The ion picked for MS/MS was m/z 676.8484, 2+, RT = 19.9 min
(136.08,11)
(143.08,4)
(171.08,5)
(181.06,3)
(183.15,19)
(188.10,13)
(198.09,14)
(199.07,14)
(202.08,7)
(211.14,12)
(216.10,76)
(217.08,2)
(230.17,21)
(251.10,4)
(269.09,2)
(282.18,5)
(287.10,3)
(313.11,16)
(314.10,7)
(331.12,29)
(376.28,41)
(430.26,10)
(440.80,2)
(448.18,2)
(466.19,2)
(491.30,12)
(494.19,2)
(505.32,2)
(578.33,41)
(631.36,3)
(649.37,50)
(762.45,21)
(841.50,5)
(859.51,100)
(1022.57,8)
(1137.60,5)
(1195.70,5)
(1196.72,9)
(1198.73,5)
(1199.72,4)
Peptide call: NTDYPLASDK[+229.1629] (99%)
Mods: a TMT 6/10/11-plex tag on K10
Molecular formula: C56[13C]4H94N13[15N]O21
Calculated mass: 1351.6823 Da
Precursor mass error: -0.0 ppm
Intensity explained: 90%
Bonds covered: 8 of 9
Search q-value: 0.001
Residues the ladder does not order: N1-T2
Interpreted peaks: y6 859.51 | b2 216.10 | y4 649.37 | y3 578.33 | y1 376.28 | b3 331.12 | y5 762.45 | intact tag 230.17 | internal PL-CO 183.15 | b3-H2O 313.11 | b2-NH3 199.07 | b2-H2O 198.09 | a2 188.10 | y2 491.30 | internal PL 211.14 | imm. Y 136.08 | y6^2 430.26 | y7 1022.57 | b3-NH3 314.10 | internal PLA 282.18 | y8 1137.60 | y6-H2O 841.50 | y4-H2O 631.36 | internal TD 217.08 | a4 466.19 | b4 494.19

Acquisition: The sample derives from Chryseobacterium sp. P567. Sample conditions: strain: WX1; material: cells; time: 24 h; medium: doxycycline degradation medium. Digest: trypsin. Recorded with HCD fragmentation (instrument: Orbitrap Exploris 480).